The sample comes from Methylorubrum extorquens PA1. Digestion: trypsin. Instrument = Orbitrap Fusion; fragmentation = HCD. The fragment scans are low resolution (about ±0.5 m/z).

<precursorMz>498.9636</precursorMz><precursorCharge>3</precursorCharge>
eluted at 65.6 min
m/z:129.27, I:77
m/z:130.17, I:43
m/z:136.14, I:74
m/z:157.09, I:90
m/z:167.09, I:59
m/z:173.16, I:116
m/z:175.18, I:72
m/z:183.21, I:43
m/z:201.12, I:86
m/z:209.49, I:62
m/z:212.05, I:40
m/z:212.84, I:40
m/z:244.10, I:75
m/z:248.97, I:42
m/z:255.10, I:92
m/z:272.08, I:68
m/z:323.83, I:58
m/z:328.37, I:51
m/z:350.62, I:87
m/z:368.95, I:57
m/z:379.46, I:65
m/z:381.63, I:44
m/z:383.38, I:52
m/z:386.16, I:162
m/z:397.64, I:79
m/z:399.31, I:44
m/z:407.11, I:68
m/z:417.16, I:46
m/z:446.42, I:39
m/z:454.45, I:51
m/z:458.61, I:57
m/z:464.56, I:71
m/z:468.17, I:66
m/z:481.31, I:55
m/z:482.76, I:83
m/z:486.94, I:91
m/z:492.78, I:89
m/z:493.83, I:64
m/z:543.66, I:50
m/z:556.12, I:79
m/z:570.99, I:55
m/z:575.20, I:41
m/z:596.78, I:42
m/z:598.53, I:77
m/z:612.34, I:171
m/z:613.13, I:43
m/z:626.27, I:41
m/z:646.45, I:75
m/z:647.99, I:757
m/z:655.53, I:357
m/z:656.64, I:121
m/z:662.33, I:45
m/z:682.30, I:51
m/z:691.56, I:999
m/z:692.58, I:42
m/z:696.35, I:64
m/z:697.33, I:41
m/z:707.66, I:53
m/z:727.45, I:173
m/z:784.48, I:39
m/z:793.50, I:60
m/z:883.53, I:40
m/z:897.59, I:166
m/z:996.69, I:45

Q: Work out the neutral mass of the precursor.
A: With 1.00728 as the proton mass, (m/z − 1.00728) × 3 = 1493.869 Da.

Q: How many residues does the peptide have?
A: The peptide has 14 residues.

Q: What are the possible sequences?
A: LSALRDALGVLNPR
Conf.: 0.99
Competing matches: none

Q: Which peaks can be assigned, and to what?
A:
- 157.09: y1-H2O
- 173.16: a2
- 175.18: y1
- 183.21: b2-H2O
- 201.12: b2
- 255.10: y2-NH3 or b3-NH3
- 386.16: y3
- 481.31: y4-H2O
- 598.53: y5
- 612.34: y11 2+ or b12 2+
- 647.99: y12 2+
- 655.53: y6
- 656.64: y6 iso1
- 691.56: y13 2+
- 727.45: b7
- 897.59: b9
- 996.69: b10

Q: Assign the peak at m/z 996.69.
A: m/z 996.69 = b10; the first 10 residues (LSALRDALGV), charge 1+.

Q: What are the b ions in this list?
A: b2, b7, b9 and b10.